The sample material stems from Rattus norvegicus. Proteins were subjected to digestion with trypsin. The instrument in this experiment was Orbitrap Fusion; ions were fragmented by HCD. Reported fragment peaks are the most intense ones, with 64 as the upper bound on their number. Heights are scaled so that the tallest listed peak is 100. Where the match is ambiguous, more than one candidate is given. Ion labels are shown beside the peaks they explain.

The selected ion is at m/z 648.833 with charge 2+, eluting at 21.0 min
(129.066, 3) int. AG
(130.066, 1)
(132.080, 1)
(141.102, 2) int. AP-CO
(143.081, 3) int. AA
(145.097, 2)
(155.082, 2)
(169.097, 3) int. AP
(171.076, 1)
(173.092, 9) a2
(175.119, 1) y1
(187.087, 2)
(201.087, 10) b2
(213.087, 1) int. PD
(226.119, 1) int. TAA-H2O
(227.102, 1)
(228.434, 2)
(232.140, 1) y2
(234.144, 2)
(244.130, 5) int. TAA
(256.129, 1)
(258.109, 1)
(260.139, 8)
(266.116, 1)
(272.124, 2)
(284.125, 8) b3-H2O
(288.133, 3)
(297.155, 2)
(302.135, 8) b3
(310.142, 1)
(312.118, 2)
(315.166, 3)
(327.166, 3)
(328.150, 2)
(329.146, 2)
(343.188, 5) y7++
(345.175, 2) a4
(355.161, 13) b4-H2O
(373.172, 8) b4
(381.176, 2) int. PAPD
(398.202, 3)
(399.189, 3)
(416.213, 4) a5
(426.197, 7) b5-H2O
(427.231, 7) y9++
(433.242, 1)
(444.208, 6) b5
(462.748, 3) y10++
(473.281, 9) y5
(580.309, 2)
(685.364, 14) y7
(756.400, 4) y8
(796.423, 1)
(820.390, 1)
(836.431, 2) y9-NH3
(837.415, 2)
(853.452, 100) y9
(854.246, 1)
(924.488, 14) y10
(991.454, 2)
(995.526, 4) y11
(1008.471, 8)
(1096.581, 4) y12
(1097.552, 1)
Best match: AETAAPAPDGLAGR, probability 99%
Molecular formula: C54H89N17O20
Matched intensity: 78%
Bonds covered: 9 of 13
Species: Rattus norvegicus
Precursor neutral mass: 1295.651 Da